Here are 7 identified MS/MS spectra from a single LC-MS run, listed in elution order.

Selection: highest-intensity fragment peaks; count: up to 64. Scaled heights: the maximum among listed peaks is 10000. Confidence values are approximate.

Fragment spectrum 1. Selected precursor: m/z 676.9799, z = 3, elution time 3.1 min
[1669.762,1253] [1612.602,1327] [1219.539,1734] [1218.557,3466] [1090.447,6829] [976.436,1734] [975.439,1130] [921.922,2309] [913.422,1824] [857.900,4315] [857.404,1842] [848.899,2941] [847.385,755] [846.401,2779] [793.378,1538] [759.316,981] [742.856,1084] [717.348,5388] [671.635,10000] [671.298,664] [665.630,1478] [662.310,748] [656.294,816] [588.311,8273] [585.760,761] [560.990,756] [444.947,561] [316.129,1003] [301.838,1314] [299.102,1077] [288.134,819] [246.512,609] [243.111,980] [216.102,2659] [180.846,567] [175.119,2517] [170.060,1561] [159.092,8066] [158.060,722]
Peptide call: WEETHKKDEEEGQVER, probability 99%
Fragment matches:
m/z 159.092: imm W
m/z 175.119: y(1)
m/z 288.134: a(2)
m/z 316.129: b(2)
m/z 588.311: y(5)
m/z 671.298: parent-NH3+++
m/z 717.348: y(6)
m/z 846.401: y(7)
m/z 848.899: y(14)-NH3++
m/z 857.404: y(14)++
m/z 913.422: y(15)-NH3++
m/z 921.922: y(15)++
m/z 975.439: y(8)
m/z 1090.447: y(9)
m/z 1218.557: y(10)

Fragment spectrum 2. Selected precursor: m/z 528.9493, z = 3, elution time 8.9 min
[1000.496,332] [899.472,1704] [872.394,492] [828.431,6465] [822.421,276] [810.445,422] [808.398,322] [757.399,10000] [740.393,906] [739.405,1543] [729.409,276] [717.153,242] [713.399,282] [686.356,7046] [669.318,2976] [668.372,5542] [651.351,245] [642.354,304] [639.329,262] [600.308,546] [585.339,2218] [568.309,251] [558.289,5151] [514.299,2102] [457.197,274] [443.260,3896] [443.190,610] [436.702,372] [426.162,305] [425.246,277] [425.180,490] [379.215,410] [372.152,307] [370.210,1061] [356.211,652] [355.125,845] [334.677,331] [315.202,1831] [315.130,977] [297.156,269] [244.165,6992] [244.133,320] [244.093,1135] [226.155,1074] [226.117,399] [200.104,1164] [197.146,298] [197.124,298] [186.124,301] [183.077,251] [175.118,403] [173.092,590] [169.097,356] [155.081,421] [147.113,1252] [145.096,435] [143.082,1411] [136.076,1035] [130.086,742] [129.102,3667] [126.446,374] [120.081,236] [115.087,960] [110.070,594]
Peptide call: KNVTAATAAAQDGAAPK, probability 99%
Fragment matches:
m/z 115.087: internal AA-CO
m/z 129.102: y(1)-H2O
m/z 130.086: y(1)-NH3
m/z 143.082: internal AA
m/z 145.096: internal TA-CO
m/z 147.113: y(1)
m/z 155.081: internal TA-H2O
m/z 169.097: internal AP
m/z 173.092: internal TA
m/z 200.104: internal AQ
m/z 226.117: b(2)-NH3
m/z 226.155: y(2)-H2O
m/z 244.093: internal QD
m/z 244.165: y(2)
m/z 297.156: internal GAAP
m/z 315.130: internal AQD
m/z 315.202: y(3)
m/z 334.677: y(7)-H2O++
m/z 370.210: b(8)-H2O++
m/z 372.152: internal AQDG
m/z 379.215: b(8)++
m/z 425.246: b(4)-H2O
m/z 443.260: b(4)
m/z 514.299: b(5)
m/z 558.289: y(6)
m/z 568.309: b(6)-NH3
m/z 585.339: b(6)
m/z 600.308: b(13)++
m/z 668.372: b(7)-H2O
m/z 669.318: y(7)-NH3
m/z 686.356: y(7)
m/z 739.405: b(8)-H2O
m/z 740.393: b(8)-NH3
m/z 757.399: y(8)
m/z 810.445: b(9)-H2O
m/z 828.431: y(9)
m/z 899.472: y(10)
m/z 1000.496: y(11)

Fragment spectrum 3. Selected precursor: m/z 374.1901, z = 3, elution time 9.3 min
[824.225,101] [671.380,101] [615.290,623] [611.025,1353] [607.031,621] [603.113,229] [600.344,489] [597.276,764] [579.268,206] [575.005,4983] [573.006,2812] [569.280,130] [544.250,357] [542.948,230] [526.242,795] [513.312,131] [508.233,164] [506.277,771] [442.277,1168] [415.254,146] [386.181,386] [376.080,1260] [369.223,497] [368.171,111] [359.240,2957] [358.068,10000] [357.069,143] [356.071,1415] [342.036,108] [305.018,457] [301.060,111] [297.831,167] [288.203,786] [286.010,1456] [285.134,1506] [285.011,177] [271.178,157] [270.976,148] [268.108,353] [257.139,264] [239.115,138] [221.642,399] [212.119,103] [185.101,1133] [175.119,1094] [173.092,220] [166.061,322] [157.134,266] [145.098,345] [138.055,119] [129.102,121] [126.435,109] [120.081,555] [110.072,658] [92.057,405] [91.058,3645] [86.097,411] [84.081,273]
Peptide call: FHTASAM[+15.9949]AIR, probability 99%
Fragment matches:
m/z 86.097: imm L/I
m/z 110.072: imm H
m/z 120.081: imm F
m/z 175.119: y(1)
m/z 257.139: a(2)
m/z 271.178: y(2)-NH3
m/z 285.134: b(2)
m/z 288.203: y(2)
m/z 359.240: y(3)
m/z 368.171: b(3)-H2O
m/z 386.181: b(3)
m/z 442.277: y(4)-CH4SO
m/z 506.277: y(4)
m/z 513.312: y(5)-CH4SO
m/z 526.242: b(5)-H2O
m/z 544.250: b(5)
m/z 597.276: b(6)-H2O
m/z 600.344: y(6)-CH4SO
m/z 615.290: b(6)
m/z 671.380: y(7)-CH4SO

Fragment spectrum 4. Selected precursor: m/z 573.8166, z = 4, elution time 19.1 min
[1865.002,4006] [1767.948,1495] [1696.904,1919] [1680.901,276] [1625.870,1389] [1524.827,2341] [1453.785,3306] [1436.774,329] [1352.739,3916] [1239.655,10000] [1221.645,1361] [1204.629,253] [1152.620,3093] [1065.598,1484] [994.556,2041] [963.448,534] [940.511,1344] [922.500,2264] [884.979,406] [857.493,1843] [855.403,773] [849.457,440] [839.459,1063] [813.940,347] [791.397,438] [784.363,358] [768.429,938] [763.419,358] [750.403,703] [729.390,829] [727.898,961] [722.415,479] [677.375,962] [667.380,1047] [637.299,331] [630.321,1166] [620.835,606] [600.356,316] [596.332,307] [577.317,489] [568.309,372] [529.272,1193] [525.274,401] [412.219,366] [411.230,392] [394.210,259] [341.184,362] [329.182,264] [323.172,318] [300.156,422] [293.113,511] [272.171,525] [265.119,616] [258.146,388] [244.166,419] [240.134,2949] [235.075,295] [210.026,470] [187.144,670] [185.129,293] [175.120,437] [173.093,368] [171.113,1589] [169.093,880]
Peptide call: VAEKPAATATLSSAHGSLTARPR, probability 99%
Fragment matches:
m/z 171.113: b(2)
m/z 173.093: internal AT
m/z 175.120: y(1)
m/z 240.134: internal PAA
m/z 258.146: internal EK
m/z 272.171: y(2)
m/z 300.156: b(3)
m/z 329.182: internal AEK
m/z 341.184: internal PAAT
m/z 411.230: b(4)-NH3
m/z 412.219: internal PAATA
m/z 568.309: y(11)-NH3++
m/z 596.332: b(6)
m/z 600.356: y(5)
m/z 667.380: b(7)
m/z 750.403: b(8)-H2O
m/z 768.429: b(8)
m/z 839.459: b(9)
m/z 857.493: y(8)
m/z 922.500: b(10)-H2O
m/z 940.511: b(10)
m/z 994.556: y(9)
m/z 1065.598: y(10)
m/z 1152.620: y(11)
m/z 1221.645: y(12)-H2O
m/z 1239.655: y(12)
m/z 1352.739: y(13)
m/z 1436.774: y(14)-NH3
m/z 1453.785: y(14)
m/z 1524.827: y(15)
m/z 1625.870: y(16)
m/z 1696.904: y(17)
m/z 1767.948: y(18)
m/z 1865.002: b(20)

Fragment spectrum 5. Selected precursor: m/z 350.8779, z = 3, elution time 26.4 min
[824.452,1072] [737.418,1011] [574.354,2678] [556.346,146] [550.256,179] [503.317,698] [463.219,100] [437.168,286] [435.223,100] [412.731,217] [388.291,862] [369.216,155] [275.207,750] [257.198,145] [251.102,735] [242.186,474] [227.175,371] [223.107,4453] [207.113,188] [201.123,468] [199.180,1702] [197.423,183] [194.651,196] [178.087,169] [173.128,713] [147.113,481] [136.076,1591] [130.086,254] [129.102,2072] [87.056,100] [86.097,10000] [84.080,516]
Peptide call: ILSYADLKK, probability 99%
Fragment matches:
m/z 84.080: imm K-NH3
m/z 86.097: imm L/I
m/z 129.102: y(1)-H2O
m/z 130.086: y(1)-NH3
m/z 136.076: imm Y
m/z 147.113: y(1)
m/z 173.128: internal LS-CO
m/z 194.651: y(3)++
m/z 199.180: a(2)
m/z 201.123: internal LS
m/z 223.107: internal SY-CO
m/z 227.175: b(2)
m/z 242.186: internal LK
m/z 251.102: internal SY
m/z 257.198: y(2)-H2O
m/z 275.207: y(2)
m/z 369.216: y(6)++
m/z 388.291: y(3)
m/z 412.731: y(7)++
m/z 435.223: internal LSYA
m/z 437.168: internal SYAD
m/z 463.219: internal YADL
m/z 503.317: y(4)
m/z 556.346: y(5)-H2O
m/z 574.354: y(5)
m/z 737.418: y(6)
m/z 824.452: y(7)

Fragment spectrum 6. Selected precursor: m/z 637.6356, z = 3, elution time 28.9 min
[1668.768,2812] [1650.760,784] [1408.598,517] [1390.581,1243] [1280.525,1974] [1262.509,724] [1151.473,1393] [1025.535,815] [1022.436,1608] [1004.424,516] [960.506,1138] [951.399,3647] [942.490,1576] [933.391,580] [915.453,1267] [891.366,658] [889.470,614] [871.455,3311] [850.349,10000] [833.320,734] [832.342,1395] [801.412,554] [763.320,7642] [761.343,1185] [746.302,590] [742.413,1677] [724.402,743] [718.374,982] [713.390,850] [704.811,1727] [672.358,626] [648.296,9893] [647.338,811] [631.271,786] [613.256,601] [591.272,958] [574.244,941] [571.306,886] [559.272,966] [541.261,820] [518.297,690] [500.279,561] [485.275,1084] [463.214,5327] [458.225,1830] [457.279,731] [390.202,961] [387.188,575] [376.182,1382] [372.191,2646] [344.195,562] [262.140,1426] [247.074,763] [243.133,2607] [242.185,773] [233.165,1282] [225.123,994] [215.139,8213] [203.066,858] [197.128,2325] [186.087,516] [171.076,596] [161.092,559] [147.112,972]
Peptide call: ELFLKEEATSDGQSNDK, probability 99%
Fragment matches:
m/z 147.112: y(1)
m/z 186.087: internal GQ
m/z 203.066: internal SD
m/z 215.139: a(2)
m/z 225.123: b(2)-H2O
m/z 242.185: internal LK
m/z 243.133: b(2)
m/z 262.140: y(2)
m/z 372.191: b(3)-H2O
m/z 376.182: y(3)
m/z 387.188: internal KEE
m/z 390.202: b(3)
m/z 458.225: internal KEEA
m/z 463.214: y(4)
m/z 485.275: b(4)-H2O
m/z 518.297: internal FLKE
m/z 574.244: y(5)-NH3
m/z 591.272: y(5)
m/z 631.271: y(6)-NH3
m/z 648.296: y(6)
m/z 704.811: y(13)++
m/z 742.413: b(6)-H2O
m/z 763.320: y(7)
m/z 832.342: y(8)-H2O
m/z 833.320: y(8)-NH3
m/z 850.349: y(8)
m/z 871.455: b(7)-H2O
m/z 889.470: b(7)
m/z 933.391: y(9)-H2O
m/z 942.490: b(8)-H2O
m/z 951.399: y(9)
m/z 960.506: b(8)
m/z 1004.424: y(10)-H2O
m/z 1022.436: y(10)
m/z 1151.473: y(11)
m/z 1262.509: y(12)-H2O
m/z 1280.525: y(12)
m/z 1650.760: y(15)-H2O
m/z 1668.768: y(15)

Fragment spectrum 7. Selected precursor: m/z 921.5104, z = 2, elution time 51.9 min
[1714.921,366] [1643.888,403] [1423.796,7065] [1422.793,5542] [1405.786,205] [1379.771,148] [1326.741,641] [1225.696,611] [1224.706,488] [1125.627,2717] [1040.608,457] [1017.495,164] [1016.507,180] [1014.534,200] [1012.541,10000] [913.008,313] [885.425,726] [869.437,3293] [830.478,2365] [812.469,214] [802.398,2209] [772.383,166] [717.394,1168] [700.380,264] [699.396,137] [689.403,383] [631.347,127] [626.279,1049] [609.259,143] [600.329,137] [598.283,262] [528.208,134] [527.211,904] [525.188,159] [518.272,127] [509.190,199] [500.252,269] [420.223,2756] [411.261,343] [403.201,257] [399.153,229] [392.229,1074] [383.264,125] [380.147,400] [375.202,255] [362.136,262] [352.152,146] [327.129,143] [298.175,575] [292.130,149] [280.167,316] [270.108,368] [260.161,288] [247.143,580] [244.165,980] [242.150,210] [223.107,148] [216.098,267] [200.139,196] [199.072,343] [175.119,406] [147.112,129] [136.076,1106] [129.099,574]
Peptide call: KAGYPTVIPIPGATTAER, probability 90%
Fragment matches:
m/z 136.076: imm Y
m/z 175.119: y(1)
m/z 200.139: b(2)
m/z 280.167: internal PTV-H2O
m/z 292.130: internal AGY
m/z 298.175: internal PTV
m/z 375.202: y(3)
m/z 392.229: a(4)
m/z 403.201: b(4)-NH3
m/z 411.261: internal PTVI
m/z 420.223: b(4)
m/z 500.252: b(5)-NH3
m/z 689.403: a(7)
m/z 717.394: b(7)
m/z 802.398: y(8)
m/z 812.469: b(8)-H2O
m/z 830.478: b(8)
m/z 1012.541: y(10)
m/z 1040.608: b(10)
m/z 1125.627: y(11)
m/z 1224.706: y(12)
m/z 1422.793: y(14)
m/z 1423.796: y(14) iso1

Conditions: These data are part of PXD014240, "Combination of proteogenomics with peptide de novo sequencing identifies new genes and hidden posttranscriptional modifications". The sample was sourced from Sordaria macrospora. Sample conditions: strain: R19027 (wild type); genotype: wild type; genome: PRJNA391581; material: mycelium; time: 7 days; medium: BMM liquid medium; method: trypsin digestion, pH 8. Proteins were proteolysed with trypsin.